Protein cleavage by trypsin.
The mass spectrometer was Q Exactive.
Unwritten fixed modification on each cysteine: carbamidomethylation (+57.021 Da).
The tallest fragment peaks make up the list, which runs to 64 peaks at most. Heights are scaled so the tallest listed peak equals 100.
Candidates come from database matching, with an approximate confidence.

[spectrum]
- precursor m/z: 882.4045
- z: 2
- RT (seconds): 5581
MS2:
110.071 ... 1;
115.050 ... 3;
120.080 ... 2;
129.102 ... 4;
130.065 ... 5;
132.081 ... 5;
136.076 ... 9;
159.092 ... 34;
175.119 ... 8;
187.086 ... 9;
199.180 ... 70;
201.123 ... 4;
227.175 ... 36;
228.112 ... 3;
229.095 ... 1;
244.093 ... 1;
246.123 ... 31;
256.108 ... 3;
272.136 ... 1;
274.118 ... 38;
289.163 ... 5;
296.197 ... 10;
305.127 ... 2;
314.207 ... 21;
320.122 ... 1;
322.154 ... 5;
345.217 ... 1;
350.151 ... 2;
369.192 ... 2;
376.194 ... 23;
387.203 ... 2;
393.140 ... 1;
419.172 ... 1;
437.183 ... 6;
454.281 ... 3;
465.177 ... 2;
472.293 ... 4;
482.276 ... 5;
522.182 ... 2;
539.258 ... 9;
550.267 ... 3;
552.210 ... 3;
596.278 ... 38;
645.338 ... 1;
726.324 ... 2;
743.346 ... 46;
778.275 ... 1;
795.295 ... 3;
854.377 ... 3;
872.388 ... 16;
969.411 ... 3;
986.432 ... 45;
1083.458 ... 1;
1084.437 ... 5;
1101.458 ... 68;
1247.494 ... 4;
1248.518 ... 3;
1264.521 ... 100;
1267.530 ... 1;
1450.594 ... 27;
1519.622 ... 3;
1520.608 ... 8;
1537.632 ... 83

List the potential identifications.
LISWYDNEFGYSNR
Certainty: almost certain
Other candidates: none close

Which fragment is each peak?
120.080 immonium F
136.076 immonium Y
159.092 immonium W
175.119 y1
199.180 a2
201.123 int(IS)
227.175 b2
244.093 int(NE)
246.123 int(SW-CO)
256.108 int(SW-H2O)
272.136 y2-NH3
274.118 int(SW)
289.163 y2
296.197 b3-H2O
314.207 b3
322.154 int(WY-CO)
350.151 int(WY)
369.192 int(ISW-H2O)
376.194 y3
387.203 int(ISW)
393.140 int(YDN)
419.172 int(SWY-H2O)
437.183 int(SWY)
465.177 int(WYD)
482.276 b4-H2O
522.182 int(YDNE)
539.258 y4
550.267 int(ISWY)
552.210 int(SWYD)
596.278 y5
645.338 b5-H2O
726.324 y6-NH3
743.346 y6
854.377 y7-H2O
872.388 y7
969.411 y8-NH3
986.432 y8
1084.437 y9-NH3
1101.458 y9
1247.494 y10-NH3
1264.521 y10
1450.594 y11
1519.622 y12-H2O
1520.608 y12-NH3
1537.632 y12

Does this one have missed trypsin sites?
None present.

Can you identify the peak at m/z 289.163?
m/z: 289.163 | Ion: y2 | Description: the last 2 residues (NR), charge 1+

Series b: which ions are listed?
b2 and b3.

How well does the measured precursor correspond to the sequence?
We calculate m/z 882.4048, so the error is -0.4 ppm.